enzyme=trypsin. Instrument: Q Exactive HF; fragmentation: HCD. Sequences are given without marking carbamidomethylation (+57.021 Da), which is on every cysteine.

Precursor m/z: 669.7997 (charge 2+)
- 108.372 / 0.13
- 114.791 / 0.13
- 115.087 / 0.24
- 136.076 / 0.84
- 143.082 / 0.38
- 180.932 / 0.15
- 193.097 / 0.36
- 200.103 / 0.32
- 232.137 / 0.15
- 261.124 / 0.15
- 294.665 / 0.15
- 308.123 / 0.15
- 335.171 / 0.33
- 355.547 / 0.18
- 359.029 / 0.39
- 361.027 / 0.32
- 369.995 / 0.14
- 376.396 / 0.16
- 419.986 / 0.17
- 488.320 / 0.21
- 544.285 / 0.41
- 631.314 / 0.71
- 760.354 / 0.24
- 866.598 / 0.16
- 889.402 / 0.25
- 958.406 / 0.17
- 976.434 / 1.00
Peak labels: 115.087 (a2) | 136.076 (imm. Y) | 143.082 (b2) | 200.103 (b3) | 232.137 (y2) | 308.123 (internal-GYS) | 544.285 (y6) | 631.314 (y7) | 760.354 (y8) | 889.402 (y9) | 976.434 (y10)
Suggested sequence: AAGYSEESPAGSGR, probability 0.99
PTMs: none
Chemical formula: C54H83N17O23
Calculated monoisotopic mass: 1337.5848 Da
Specificity: one end was not made by the enzyme
Order not fixed by the main ion series: P9-S12, G13-R14